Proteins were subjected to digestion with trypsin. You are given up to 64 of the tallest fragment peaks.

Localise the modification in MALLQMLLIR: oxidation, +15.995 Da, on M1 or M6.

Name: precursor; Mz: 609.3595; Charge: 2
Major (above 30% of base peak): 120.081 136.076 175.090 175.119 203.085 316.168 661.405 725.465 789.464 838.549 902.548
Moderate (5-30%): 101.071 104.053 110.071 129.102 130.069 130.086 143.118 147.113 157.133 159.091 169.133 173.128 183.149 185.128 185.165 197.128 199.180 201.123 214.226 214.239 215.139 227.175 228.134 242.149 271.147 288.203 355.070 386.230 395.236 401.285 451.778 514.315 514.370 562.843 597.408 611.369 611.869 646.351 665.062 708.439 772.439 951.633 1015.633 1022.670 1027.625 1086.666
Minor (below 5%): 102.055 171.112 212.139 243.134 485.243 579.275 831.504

The answer is M6, corresponding to MALLQM(+15.99)LLIR. Supporting ion data: b2 at 203.085, b3 at 316.168 and y6 at 789.464. Fit: M6, not M1.

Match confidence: 99%
Ion assignments:
101.071	imm. Q
104.053	imm. M
157.133	AL-28 internal
175.090	a2
175.119	y1
185.128	AL internal
199.180	LL-28 internal
203.085	b2
227.175	LL internal
242.149	LQ internal
288.203	y2
316.168	b3
395.236	y6(2+)
401.285	y3
451.778	y7(2+)
514.370	y4
597.408	y5-64
661.405	y5
725.465	y6-64
772.439	y6-17
789.464	y6
838.549	y7-64
902.548	y7
951.633	y8-64
1015.633	y8
1022.670	y9-64
1086.666	y9